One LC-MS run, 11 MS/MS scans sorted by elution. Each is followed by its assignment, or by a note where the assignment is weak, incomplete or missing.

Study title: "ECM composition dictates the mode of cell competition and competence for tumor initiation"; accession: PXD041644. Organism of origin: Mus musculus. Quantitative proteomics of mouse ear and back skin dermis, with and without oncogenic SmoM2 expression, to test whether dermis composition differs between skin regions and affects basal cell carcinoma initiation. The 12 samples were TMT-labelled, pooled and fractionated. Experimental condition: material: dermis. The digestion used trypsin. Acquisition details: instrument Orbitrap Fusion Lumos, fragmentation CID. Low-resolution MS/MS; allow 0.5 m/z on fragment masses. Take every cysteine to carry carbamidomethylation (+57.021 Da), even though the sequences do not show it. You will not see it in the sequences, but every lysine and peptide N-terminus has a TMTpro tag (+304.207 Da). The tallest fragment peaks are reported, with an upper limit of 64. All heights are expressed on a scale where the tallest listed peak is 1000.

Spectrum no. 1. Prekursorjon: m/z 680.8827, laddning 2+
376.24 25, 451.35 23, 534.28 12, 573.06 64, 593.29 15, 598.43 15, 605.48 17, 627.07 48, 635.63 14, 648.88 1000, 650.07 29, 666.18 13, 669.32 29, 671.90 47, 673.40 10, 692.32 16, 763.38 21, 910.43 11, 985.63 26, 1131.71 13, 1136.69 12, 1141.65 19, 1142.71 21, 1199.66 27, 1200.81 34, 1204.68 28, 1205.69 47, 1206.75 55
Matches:
- AGCVAM(ox)K (confidence 0.90)
Calculated monoisotopic mass: 1359.7500 Da
Precursor error: +0.6 ppm
Backbone bonds with an ion: 5 of 6
Protein match: Macrophage mannose receptor 1 (Mrc1, Q61830)
Protein's organism: Mus musculus
Observed mass: 1359.751 Da
Residues whose order the peaks leave open: G2-C3
Ion assignments:
671.90	p-H2O^2
669.32	y3
985.63	y6
376.24	b1
451.35	y1
763.38	b5
692.32	b4
593.29	b3
598.43	y2

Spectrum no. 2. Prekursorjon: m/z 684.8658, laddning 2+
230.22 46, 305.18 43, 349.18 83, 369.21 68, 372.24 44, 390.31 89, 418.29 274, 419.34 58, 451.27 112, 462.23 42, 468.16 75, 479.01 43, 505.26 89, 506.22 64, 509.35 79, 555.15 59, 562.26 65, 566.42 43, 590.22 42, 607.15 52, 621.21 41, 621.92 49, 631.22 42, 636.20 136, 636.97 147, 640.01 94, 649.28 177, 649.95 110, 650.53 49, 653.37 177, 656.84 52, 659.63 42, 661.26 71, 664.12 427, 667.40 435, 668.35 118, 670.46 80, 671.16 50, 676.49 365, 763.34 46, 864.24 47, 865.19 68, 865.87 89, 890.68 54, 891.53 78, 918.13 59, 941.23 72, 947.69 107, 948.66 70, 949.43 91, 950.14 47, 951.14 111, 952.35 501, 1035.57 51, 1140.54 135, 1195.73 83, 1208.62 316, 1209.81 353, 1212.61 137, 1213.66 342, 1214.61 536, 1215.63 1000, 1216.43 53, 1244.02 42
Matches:
- LSGSLGAGSCR (confidence 0.90)
Calculated monoisotopic mass: 1367.7152 Da
Precursor error: +1.4 ppm
Backbone bonds with an ion: 6 of 10
Protein match: Keratin, type I cytoskeletal 17 (Krt17, Q9QWL7)
Protein's organism: Mus musculus
Observed mass: 1367.717 Da
Residues whose order the peaks leave open: G6-A7, G8-R11
Ion assignments:
418.29	b1
649.28	b4
390.31	a1
505.26	b2
562.26	b3
419.34	b1 M+1
607.15	y6
479.01	y4
631.22	b4-H2O
590.22	y6-NH3

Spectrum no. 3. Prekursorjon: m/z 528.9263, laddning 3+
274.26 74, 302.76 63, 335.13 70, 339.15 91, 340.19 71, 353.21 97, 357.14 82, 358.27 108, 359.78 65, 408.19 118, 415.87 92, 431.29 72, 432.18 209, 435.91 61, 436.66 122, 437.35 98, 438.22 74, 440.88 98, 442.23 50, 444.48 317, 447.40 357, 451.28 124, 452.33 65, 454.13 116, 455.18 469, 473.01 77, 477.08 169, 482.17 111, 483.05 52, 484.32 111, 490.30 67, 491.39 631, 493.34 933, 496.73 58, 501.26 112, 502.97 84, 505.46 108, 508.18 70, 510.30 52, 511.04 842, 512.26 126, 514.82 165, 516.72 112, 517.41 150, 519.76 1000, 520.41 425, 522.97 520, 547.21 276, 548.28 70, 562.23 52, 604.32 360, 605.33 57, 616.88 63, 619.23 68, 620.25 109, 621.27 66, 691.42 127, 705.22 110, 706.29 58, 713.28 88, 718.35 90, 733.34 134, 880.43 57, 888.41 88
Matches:
- ALEDFTGPDCR (confidence 0.99)
Calculated monoisotopic mass: 1583.7574 Da
Precursor error: -0.2 ppm
Backbone bonds with an ion: 6 of 10
Protein match: Transport and Golgi organization protein 1 homolog (Mia3, Q8BI84)
Protein's organism: Mus musculus
Observed mass: 1583.757 Da
Residues whose order the peaks leave open: A1-E3, P8-D9, C10-R11
Ion assignments:
519.76	b7^2
511.04	b7-H2O^2
491.39	b6^2
522.97	p-H2O^3
604.32	y5
547.21	y4
733.34	b4
484.32	y8^2
705.22	y6
440.88	b5^2
353.21	y6^2
274.26	y4^2
335.13	y2
548.28	y4 M+1
302.76	y5^2
706.29	y6 M+1
880.43	b5

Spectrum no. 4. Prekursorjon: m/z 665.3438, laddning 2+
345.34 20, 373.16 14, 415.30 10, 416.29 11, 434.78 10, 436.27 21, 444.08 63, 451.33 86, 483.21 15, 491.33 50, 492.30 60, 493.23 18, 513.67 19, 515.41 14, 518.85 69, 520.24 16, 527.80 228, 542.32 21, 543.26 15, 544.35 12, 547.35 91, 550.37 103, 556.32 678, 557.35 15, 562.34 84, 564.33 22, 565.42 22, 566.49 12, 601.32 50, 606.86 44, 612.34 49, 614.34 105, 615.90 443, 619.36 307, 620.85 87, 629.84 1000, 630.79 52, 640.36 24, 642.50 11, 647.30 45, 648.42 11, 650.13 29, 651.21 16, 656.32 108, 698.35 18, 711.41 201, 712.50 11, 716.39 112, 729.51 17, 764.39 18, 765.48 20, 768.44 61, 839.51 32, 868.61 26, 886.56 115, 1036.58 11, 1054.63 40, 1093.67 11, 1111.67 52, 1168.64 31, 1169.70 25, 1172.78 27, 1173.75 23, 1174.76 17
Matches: not identified
Observed mass: 1328.673 Da

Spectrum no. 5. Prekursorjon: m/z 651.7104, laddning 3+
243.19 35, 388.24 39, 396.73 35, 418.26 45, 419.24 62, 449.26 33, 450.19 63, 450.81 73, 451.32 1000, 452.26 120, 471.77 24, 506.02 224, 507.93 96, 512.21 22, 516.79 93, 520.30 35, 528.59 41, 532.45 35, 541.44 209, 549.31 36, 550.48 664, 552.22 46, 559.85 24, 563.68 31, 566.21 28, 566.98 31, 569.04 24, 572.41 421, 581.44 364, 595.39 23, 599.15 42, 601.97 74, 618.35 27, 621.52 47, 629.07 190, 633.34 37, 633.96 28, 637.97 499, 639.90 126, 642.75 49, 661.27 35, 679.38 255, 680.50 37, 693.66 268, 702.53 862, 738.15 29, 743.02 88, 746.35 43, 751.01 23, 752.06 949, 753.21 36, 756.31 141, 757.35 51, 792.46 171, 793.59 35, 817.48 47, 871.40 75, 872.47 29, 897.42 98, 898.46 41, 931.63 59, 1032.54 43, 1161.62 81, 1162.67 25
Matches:
- ALEQANTELEVK (confidence 0.99)
Calculated monoisotopic mass: 1952.1076 Da
Precursor error: +0.9 ppm
Backbone bonds with an ion: 9 of 11
Protein match: Keratin, type I cytoskeletal 15 (Krt15, Q61414)
Protein's organism: Mus musculus
Observed mass: 1952.109 Da
Residues whose order the peaks leave open: A1-E3
Ion assignments:
451.32	y1
752.06	b11^2
702.53	b10^2
550.48	y2
637.97	b9^2
572.41	b8-H2O^2
581.44	b8^2
693.66	b10-H2O^2
679.38	y3
629.07	b9-H2O^2
792.46	y4
452.26	y1 M+1
507.93	b7-H2O^2
516.79	b7^2
743.02	b11-H2O^2
1161.62	b8
931.63	b6
817.48	b5
1032.54	b7
746.35	b4
680.50	y3 M+1
396.73	y4^2
793.59	y4 M+1
618.35	b3
1162.67	b8 M+1
569.04	y7^2

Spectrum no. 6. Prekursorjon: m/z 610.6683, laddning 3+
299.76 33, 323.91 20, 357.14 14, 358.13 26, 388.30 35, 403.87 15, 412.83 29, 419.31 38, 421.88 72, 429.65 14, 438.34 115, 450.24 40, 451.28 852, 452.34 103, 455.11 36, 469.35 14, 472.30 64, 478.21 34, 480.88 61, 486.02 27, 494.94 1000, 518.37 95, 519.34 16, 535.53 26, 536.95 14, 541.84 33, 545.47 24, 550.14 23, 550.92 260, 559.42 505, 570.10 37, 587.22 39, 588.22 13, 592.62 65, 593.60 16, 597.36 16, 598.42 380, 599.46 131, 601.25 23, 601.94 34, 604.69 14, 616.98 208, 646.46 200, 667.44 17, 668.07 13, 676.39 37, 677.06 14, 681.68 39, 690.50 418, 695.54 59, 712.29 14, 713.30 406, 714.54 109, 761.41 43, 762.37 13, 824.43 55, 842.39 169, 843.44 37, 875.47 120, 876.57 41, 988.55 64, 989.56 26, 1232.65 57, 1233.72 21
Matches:
- NVQDNLEDFK (confidence 0.99)
Calculated monoisotopic mass: 1828.9816 Da
Precursor error: +0.8 ppm
Backbone bonds with an ion: 9 of 9
Protein match: Keratin, type II cytoskeletal 79 (Krt79, Q8VED5)
Protein's organism: Mus musculus
Observed mass: 1828.983 Da
Residues whose order the peaks leave open: none
Ion assignments:
494.94	b6^2
451.28	y1
559.42	b7^2
690.50	b9^2
713.30	y3
598.42	y2
616.98	b8^2
646.46	b3
842.39	y4
599.46	y2 M+1
875.47	b5
438.34	b5^2
452.34	y1 M+1
518.37	b2
421.88	y4^2
988.55	b6
1232.65	b8
824.43	y4-H2O
761.41	b4
876.57	b5 M+1
419.31	b1
843.44	y4 M+1
478.21	y5^2
299.76	y2^2
535.53	y6^2
989.56	b6 M+1
1233.72	b8 M+1
519.34	b2 M+1
762.37	b4 M+1

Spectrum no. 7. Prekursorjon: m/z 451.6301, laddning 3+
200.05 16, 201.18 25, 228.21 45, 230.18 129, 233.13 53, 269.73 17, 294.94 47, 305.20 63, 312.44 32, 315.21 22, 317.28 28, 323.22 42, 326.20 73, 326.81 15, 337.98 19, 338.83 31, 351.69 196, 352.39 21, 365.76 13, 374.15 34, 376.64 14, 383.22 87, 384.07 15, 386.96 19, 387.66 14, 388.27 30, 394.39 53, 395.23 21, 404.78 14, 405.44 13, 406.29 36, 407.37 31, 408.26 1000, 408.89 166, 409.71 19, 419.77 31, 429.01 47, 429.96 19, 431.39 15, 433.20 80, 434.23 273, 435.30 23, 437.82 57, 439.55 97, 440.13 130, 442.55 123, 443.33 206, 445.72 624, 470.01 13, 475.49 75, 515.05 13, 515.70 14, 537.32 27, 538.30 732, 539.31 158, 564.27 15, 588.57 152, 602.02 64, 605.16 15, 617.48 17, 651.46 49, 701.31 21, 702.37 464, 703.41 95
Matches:
- GLINLSK (confidence 0.85)
Calculated monoisotopic mass: 1351.8684 Da
Precursor error: +0.0 ppm
Backbone bonds with an ion: 4 of 6
Protein match: Decorin (Dcn, P28654)
Protein's organism: Mus musculus
Observed mass: 1351.868 Da
Residues whose order the peaks leave open: G1-L2, S6-K7
Ion assignments:
408.26	b5^2
538.30	y2
445.72	p-H2O^3
702.37	b4
434.23	y1-NH3
351.69	b4^2
539.31	y2 M+1
588.57	b3
440.13	y5^2
703.41	b4 M+1
383.22	y4^2
433.20	y1-H2O
475.49	b2
651.46	y3
435.30	y1-NH3 M+1

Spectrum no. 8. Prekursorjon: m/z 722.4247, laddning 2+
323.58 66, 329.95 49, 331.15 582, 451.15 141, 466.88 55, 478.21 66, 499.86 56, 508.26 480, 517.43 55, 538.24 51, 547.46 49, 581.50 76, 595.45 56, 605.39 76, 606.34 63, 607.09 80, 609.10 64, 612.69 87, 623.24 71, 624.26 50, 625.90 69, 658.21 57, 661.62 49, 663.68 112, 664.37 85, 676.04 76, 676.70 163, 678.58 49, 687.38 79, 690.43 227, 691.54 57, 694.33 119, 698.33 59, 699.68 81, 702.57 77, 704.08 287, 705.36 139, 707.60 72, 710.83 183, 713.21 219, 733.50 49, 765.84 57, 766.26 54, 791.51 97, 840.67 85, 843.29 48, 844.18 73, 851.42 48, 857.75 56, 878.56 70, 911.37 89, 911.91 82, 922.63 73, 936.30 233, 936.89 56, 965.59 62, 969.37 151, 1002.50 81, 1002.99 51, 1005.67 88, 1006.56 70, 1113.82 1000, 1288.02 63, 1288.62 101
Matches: unknown
Observed mass: 1442.835 Da

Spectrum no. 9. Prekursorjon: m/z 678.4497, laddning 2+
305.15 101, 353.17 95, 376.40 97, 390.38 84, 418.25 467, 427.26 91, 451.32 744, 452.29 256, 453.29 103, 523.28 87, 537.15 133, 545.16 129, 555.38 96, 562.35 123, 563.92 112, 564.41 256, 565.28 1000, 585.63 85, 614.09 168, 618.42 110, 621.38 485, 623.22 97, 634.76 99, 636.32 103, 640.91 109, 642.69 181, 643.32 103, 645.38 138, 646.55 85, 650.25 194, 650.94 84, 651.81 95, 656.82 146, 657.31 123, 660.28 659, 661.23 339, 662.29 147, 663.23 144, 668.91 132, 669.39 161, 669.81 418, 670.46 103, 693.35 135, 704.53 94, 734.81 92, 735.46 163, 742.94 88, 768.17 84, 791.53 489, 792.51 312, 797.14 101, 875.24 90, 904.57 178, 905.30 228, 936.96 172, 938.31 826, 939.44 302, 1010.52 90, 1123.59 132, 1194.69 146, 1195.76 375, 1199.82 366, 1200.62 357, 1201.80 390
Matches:
- LFAVGIK (confidence 0.98)
Calculated monoisotopic mass: 1354.8834 Da
Precursor error: +1.1 ppm
Backbone bonds with an ion: 6 of 6
Protein match: Collagen alpha-1(VII) chain (Col7a1, Q63870)
Protein's organism: Mus musculus
Observed mass: 1354.885 Da
Residues whose order the peaks leave open: none
Ion assignments:
565.28	b2
451.32	y1
791.53	y5
621.38	y3
418.25	b1
669.81	p-H2O^2
452.29	y1 M+1
564.41	y2
735.46	b4
618.42	b3-H2O
636.32	b3

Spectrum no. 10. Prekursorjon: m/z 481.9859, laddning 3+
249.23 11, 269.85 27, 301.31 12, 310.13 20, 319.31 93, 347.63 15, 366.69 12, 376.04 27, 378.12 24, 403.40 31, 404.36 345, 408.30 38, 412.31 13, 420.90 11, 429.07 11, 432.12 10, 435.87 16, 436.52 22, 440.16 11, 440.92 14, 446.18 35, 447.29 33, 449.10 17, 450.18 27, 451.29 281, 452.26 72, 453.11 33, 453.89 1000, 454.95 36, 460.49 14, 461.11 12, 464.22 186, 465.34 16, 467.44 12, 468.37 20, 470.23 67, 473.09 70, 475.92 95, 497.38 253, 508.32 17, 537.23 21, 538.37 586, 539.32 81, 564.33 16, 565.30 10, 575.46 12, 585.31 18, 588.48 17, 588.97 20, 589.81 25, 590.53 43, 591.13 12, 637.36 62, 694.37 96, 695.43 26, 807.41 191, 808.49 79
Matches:
- LIYLVSK (confidence 0.90)
Calculated monoisotopic mass: 1442.9358 Da
Precursor error: +0.1 ppm
Backbone bonds with an ion: 4 of 6
Observed mass: 1442.936 Da
Residues whose order the peaks leave open: L1-Y3
Ion assignments:
453.89	b5^2
538.37	y2
404.36	b4^2
451.29	y1
497.38	b6^2
807.41	b4
694.37	b3
475.92	p-H2O^3
319.31	y3^2
539.32	y2 M+1
808.49	b4 M+1
452.26	y1 M+1
637.36	y3
695.43	b3 M+1

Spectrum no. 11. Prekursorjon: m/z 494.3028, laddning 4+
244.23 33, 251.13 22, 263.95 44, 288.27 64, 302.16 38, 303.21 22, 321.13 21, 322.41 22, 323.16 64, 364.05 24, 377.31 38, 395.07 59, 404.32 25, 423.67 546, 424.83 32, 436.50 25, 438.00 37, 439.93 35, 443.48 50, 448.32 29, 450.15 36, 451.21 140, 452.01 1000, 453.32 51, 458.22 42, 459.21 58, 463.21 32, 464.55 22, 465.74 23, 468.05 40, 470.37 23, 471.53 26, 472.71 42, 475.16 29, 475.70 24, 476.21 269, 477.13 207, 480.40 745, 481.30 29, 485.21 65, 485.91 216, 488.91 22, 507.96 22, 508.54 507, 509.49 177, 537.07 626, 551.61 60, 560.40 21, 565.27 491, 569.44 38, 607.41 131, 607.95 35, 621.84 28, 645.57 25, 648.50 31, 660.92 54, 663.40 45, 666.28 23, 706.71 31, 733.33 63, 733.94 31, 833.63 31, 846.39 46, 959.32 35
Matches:
- GLEELLIGGSHLK (confidence 0.99)
Calculated monoisotopic mass: 1973.1807 Da
Precursor error: +0.7 ppm
Backbone bonds with an ion: 6 of 12
Protein match: Collagen alpha-1(VI) chain (Col6a1, Q04857)
Protein's organism: Mus musculus
Observed mass: 1973.182 Da
Residues whose order the peaks leave open: G1-L2, G8-L12
Ion assignments:
452.01	y6^2
480.40	b6^2
537.07	b7^2
423.67	b5^2 or y5^2
508.54	y7^2
565.27	b8^2 or y8^2
451.21	y1
733.33	b4
846.39	b5
475.16	b2